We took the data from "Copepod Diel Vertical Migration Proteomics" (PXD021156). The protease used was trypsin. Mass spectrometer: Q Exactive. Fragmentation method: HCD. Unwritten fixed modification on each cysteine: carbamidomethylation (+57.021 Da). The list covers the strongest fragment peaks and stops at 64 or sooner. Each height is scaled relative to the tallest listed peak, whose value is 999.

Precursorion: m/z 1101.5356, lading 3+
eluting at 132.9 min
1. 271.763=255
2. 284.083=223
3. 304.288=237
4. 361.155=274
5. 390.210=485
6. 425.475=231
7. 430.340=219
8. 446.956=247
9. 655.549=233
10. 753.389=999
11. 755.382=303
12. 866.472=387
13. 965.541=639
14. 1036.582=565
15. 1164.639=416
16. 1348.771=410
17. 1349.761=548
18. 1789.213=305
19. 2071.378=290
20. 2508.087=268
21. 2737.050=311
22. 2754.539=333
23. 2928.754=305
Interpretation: MTQIM(+15.99)FETFTMPAM(+15.99)YVAIQAVLSLYASGR (confidence 0.25); else MTQIMFETFTM(+15.99)PAM(+15.99)YVAIQAVLSLYASGR (confidence 0.25); else MTQIM(+15.99)FETFTM(+15.99)PAMYVAIQAVLSLYASGR (confidence 0.25); else MTQIMFETFSCPAM(+15.99)YVAIQAVLSLYASGR at M+1 (confidence 0.05)
Neutral mass: 3301.585 Da
Peak annotations, assuming the first: 390.210 is y4; 753.389 is y7; 866.472 is y8; 965.541 is y9; 1036.582 is y10; 1164.639 is y11; 1348.771 is y13; 361.155 is b3